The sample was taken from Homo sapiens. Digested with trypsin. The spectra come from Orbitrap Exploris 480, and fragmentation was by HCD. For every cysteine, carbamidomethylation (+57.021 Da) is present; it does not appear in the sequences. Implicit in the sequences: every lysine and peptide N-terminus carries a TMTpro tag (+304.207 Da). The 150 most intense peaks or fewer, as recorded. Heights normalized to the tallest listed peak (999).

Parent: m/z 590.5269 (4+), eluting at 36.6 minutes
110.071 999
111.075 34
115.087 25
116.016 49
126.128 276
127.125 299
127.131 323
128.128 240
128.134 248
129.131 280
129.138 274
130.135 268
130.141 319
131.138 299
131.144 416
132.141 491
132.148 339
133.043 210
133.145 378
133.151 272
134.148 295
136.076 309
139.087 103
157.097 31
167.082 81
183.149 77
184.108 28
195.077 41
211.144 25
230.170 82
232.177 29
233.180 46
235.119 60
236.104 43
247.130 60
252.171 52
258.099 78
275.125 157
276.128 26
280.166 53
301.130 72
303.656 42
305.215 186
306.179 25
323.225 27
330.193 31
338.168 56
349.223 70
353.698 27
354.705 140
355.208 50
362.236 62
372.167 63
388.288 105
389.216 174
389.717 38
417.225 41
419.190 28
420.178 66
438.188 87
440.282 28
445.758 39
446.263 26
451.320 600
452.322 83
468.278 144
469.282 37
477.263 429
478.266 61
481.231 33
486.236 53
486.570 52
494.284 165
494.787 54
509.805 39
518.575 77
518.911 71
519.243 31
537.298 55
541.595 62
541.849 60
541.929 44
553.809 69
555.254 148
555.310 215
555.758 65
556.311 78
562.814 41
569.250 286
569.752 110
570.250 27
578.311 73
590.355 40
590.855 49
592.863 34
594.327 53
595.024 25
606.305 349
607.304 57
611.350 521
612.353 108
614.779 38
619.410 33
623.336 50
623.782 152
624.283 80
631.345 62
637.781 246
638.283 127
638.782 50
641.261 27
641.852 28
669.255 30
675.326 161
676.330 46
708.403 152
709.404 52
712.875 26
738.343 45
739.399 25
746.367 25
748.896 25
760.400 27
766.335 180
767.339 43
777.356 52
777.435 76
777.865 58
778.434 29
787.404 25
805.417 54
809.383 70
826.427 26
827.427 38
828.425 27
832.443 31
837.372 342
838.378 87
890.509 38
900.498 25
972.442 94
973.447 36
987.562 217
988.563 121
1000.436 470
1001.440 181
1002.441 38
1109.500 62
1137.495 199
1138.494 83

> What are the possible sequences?
GDECAYHHPIS(ph)PCK, secure, 99%

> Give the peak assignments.
110.07	imm H
111.08	imm H 13C
126.13	tag reporter
127.13	tag reporter
127.13	tag reporter
128.13	tag reporter
128.13	tag reporter
129.13	tag reporter
129.14	tag reporter
130.14	tag reporter
130.14	tag reporter
131.14	tag reporter
131.14	tag reporter
132.14	tag reporter
132.15	tag reporter
133.04	imm C(cam)
133.15	tag reporter
133.15	tag reporter
134.15	tag reporter
136.08	imm Y
183.15	internal-PI-CO
211.14	internal-PI
235.12	internal-HP
247.13	internal-HH-CO
275.13	internal-HH
276.13	internal-HH 13C
301.13	internal-YH
305.22	intact tag
306.18	y2++
354.71	y3++
355.21	y3++ 13C
362.24	b1
372.17	internal-AYH
389.22	y4-H3PO4++
389.72	y4-H3PO4++ 13C
438.19	internal-YHH
445.76	y5-H3PO4++
446.26	y5-H3PO4++ 13C
451.32	y1
452.32	y1 13C
477.26	b2
478.27	b2 13C
486.24	y5-NH3++
494.28	y6-H3PO4++
494.79	y6-H3PO4++ 13C
562.81	y7-H3PO4++
569.25	b7++
569.75	b7++ 13C
570.25	b7++ 13C2
578.31	a3
594.33	y2-NH3
606.31	b3
607.30	b3 13C
611.35	y2
612.35	y2 13C
631.35	y8-H3PO4++
637.78	b8++
638.28	b8++ 13C
638.78	b8++ 13C2
708.40	y3
709.40	y3 13C
712.88	y9-H3PO4++
738.34	a4
766.34	b4
767.34	b4 13C
777.36	b11-H3PO4++
777.87	b11-H3PO4++ 13C
809.38	a5
837.37	b5
838.38	b5 13C
890.51	y5-H3PO4
972.44	a6
973.45	a6 13C
987.56	y6-H3PO4
988.56	y6-H3PO4 13C
1000.44	b6
1001.44	b6 13C
1002.44	b6 13C2
1109.50	a7
1137.50	b7
1138.49	b7 13C

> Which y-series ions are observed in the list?
y1, y2 and y3.